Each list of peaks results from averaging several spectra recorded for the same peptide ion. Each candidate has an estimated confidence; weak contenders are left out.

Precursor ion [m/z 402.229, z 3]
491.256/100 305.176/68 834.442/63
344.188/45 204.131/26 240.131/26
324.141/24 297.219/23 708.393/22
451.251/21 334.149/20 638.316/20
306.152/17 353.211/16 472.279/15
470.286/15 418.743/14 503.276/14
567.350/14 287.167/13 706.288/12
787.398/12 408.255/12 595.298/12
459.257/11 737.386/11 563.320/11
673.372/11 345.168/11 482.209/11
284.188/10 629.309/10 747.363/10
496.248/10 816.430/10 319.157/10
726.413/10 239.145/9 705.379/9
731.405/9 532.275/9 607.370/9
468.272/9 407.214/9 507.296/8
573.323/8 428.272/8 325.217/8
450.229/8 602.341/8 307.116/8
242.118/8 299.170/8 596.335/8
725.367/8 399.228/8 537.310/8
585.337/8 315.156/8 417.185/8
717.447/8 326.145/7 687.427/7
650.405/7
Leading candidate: LEKPVFWTGK [0.99]
Molecular formula: C59H89N13O14
Monoisotopic mass: 1203.6652 Da
Explained intensity: 45%
Order not fixed by the main ion series: L1-K3, G9-K10
Peak assignments:
204.131 → y2
305.176 → y3
491.256 → y4
638.316 → y5
737.386 → y6
834.442 → y7
468.272 → b4
567.350 → b5
287.167 → y3-18
816.430 → y7-18
353.211 → b3-18
451.251 → b4-17
325.217 → int. KPV
344.188 → int. PVF
472.279 → int. KPVF

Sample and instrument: In terms of species, the sample is from Zea mays. Fragmented by CID.